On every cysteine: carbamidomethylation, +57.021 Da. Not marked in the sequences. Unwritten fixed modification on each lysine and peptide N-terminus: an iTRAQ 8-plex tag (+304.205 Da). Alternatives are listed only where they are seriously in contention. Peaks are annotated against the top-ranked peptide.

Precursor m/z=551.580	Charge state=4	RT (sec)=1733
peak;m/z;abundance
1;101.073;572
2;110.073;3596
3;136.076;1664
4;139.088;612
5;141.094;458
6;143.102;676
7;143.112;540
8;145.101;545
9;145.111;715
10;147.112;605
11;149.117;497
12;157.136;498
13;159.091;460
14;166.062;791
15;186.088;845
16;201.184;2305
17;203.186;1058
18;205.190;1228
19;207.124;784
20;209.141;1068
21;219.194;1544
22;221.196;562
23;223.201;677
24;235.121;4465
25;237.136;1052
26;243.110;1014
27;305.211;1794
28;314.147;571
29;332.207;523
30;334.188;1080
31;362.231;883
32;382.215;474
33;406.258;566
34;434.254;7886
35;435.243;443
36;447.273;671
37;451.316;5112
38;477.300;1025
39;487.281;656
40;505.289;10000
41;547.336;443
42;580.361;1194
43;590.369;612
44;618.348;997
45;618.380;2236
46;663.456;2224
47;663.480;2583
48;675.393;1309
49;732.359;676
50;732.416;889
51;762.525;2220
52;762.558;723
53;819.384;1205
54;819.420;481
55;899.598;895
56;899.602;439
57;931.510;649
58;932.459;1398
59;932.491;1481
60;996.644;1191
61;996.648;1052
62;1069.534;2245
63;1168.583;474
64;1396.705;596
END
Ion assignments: 451.316 is y1 +K | 762.525 is y4 +VLV | 899.598 is y5 +H | 996.648 is y6 +P | 580.361 is y7^2 +Y | 434.254 is b1 +E | 505.289 is b2 +A | 618.380 is b3 +L | 675.393 is b4 +G | 732.416 is b5 +G | 931.510 is b7 +QA | 487.281 is b2-H2O | 406.258 is a1 | 477.300 is a2 | 186.088 is int GQ | 209.141 is int HV-CO | 237.136 is int HV | 243.110 is int GGQ | 314.147 is int GGQA | 334.188 is int PHV | 447.273 is int PHVL | 110.073 is immonium H | 136.076 is immonium Y | 305.211 is whole tag
Candidate sequences: {"EALGGQALYPHVLVK": 0.99}
Molecular formula: C88[13C]14H167N25[15N]2O26 | Intensity explained: 55% | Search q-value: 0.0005 | Source protein: B30.2/SPRY domain-containing protein (HNRNPUL1, A0ABI7XBN2) | Location: 322-336 | Taxon: Felis catus | Stretches of unproven order: Q6-A7, V12-V14

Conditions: This one is from Felis catus. Sample conditions: time: 7 days post-infection. Protease used: trypsin. What were the spectra measured on? TripleTOF 5600.